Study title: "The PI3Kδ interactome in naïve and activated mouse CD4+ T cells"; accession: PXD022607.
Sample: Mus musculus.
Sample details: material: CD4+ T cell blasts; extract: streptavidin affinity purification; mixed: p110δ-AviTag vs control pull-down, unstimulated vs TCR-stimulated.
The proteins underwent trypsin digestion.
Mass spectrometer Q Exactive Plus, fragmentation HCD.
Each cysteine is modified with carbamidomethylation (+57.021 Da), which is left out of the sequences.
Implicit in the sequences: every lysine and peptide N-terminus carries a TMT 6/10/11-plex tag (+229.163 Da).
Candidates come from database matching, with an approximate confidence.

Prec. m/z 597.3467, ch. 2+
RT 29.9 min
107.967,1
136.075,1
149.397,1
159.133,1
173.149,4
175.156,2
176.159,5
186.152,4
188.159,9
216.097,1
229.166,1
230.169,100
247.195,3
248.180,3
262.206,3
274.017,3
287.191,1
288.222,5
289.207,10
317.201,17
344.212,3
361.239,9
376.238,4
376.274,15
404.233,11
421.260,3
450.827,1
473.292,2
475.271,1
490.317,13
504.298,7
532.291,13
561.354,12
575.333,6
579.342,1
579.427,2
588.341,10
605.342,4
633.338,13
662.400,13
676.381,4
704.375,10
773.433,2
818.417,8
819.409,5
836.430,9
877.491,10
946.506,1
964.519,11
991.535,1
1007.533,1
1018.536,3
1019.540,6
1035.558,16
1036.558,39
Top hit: SSQTANK (confidence 99%)
Modified residues: only the fixed ones
Calculated monoisotopic mass: 1192.6817 Da
Bonds covered: 6 of 6
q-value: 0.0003
Source protein: Poly(ADP-ribose) glycohydrolase (Parg, O88622)
Location: 328-334
Stretches of unproven order: none
Peak labels:
230.169	tag ion
289.207	a1
317.201	b1
376.238	a2
376.274	y1
404.233	b2
473.292	y2-NH3
490.317	y2
504.298	a3
532.291	b3
561.354	y3
588.341	precursor-H2O(2+)
605.342	a4
633.338	b4
662.400	y4
676.381	a5
704.375	b5
773.433	y5-NH3
818.417	b6
877.491	y6